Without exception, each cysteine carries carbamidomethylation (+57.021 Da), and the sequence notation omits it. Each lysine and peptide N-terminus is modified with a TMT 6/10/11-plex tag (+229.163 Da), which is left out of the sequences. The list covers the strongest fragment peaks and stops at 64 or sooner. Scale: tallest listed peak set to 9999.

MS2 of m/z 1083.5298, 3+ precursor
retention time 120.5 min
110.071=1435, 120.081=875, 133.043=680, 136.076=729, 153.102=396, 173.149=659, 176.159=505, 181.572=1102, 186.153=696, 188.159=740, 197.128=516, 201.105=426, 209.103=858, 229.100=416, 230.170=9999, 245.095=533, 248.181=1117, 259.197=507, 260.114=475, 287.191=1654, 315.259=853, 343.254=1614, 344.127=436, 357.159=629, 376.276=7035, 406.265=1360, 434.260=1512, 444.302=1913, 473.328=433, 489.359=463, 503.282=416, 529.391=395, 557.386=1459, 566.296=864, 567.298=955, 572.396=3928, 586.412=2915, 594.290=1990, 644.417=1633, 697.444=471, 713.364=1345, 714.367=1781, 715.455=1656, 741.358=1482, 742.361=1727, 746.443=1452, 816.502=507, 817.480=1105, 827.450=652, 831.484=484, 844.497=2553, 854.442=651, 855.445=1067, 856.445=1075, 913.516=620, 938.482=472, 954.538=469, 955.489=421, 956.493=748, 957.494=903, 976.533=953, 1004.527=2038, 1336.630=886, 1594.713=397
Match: LTISAECPMQLEDFPM[+15.9949]DAHACPLK
Match confidence: moderate
Alternative assignments: LTISAECPM[+15.9949]QLEDFPMDAHACPLK (very weak)
Same sequence; the site is what is uncertain.
Protein's organism: Mus musculus
Peak labels, assuming the first:
imm(H) 110.071
imm(F) 120.081
imm(C(cam)) 133.043
intact tag 230.170
a1 315.259
b1 343.254
PMQ internal 357.159
y1 376.276
b2 444.302
y2 489.359
a3 529.391
b3 557.386
y3 586.412
b4 644.417
b5-18 697.444
b5 715.455
y4 746.443
a6 816.502
y5 817.480
b6 844.497
y6 954.538
a7 976.533
b7 1004.527
Probably co-isolated: GFCFITYTDEEPVK, charge 2, m/z 1082.55; its peaks: b2 434.260, y3 572.396, b3 594.290, b4 741.358, b5 854.442, b6 955.489

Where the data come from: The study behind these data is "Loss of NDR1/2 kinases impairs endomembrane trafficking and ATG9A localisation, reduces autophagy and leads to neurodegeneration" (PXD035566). Taxon: Mus musculus. Experimental condition: strain: C57BL/6J background; material: hippocampus; time: postnatal day 20; extract: total proteome (phospho-enrichment flow-through), high-pH reversed-phase fraction; tmt mix: 5 control and 5 Ndr1/2 double knockout hippocampi; fraction: high-pH fraction 4. Protein digestion was performed with trypsin. Spectra from Orbitrap Eclipse, fragmentation method HCD.